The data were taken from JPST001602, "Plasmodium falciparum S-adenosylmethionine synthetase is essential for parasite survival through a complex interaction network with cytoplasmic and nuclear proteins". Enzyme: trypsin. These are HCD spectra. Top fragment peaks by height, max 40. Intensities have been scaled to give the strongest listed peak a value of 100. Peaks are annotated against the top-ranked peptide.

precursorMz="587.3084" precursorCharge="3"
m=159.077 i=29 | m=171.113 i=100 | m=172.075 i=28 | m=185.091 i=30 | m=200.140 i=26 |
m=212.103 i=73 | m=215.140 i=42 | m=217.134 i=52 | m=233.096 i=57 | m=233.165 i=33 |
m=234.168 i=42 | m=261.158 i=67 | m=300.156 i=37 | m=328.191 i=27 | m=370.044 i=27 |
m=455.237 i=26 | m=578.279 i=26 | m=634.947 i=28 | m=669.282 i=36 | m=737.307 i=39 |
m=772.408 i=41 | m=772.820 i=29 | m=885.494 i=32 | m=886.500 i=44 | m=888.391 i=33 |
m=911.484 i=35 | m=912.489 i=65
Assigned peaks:
  261.158 y2
  772.408 y6
  885.494 y7
  171.113 b2
  300.156 b3
Sequence: GIEMTETILHNIFNK
Posterior probability: 90%
Molecular formula: C78H126N20O24S
Theoretical neutral mass: 1758.8975 Da
Precursor error: +3.4 ppm
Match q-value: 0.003